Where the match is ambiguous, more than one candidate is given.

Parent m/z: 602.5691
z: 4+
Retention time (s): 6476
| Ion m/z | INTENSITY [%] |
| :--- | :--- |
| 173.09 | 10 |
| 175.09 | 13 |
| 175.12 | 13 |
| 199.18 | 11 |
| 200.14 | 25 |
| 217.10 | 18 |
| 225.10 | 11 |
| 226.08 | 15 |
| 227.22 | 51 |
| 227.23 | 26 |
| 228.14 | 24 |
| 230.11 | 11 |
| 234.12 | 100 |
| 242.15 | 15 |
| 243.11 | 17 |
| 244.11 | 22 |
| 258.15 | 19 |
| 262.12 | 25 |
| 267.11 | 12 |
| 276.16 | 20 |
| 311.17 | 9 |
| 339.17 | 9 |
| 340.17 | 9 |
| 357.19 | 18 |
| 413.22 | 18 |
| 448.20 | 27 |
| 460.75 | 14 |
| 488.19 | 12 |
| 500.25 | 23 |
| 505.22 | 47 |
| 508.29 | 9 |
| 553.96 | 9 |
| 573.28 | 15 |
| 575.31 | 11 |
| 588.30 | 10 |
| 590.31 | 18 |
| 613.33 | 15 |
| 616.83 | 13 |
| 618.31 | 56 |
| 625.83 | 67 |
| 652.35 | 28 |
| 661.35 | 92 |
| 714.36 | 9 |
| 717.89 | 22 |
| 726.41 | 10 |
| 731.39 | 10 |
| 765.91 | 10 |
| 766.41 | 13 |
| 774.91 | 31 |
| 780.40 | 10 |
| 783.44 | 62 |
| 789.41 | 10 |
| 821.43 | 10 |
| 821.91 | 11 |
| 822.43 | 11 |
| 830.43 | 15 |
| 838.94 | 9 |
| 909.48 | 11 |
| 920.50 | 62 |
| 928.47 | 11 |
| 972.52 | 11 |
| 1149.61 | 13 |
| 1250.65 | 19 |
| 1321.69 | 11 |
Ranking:
  NFWGLIQNLATTQHGLLSHEK - 0.99
Calculated monoisotopic mass: 2406.2444 Da; Explained intensity: 78%; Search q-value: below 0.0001; Protein: S100 calcium binding protein V2 (s100v2, A3KNW4); Position in protein: 71-91; Species: Danio rerio; Neutral mass: 2406.247 Da
Peak assignments: 173.09 = AT internal, 200.14 = NL-CO internal, 225.10 = SH internal, 228.14 = NL internal, 230.11 = TQ internal, 234.12 = a2, 242.15 = IQ internal, 243.11 = QN internal, 244.11 = b2-H2O, 258.15 = y2-H2O, 262.12 = b2, 267.11 = HE internal, 276.16 = y2, 357.19 = WGL internal, 413.22 = y3, 448.20 = b3, 460.75 = y8++, 488.19 = b4-NH3, 500.25 = y4, 505.22 = b4, 575.31 = y10++, 590.31 = a5, 613.33 = y5, 616.83 = y11-H2O++, 618.31 = b5, 625.83 = y11++, 652.35 = y12-H2O++, 661.35 = y12++, 714.36 = b6-NH3, 717.89 = y13++, 726.41 = y6, 731.39 = b6, 765.91 = y14-H2O++, 766.41 = y7-NH3, 774.91 = y14++, 783.44 = y7, 830.43 = y15-NH3++, 838.94 = y15++, 920.50 = y8, 1149.61 = y10, 1250.65 = y11, 1321.69 = y12

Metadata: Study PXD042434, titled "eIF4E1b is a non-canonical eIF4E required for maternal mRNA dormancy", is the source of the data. Organism: Danio rerio. The digesting enzyme was trypsin. MS2 fragmentation method: HCD.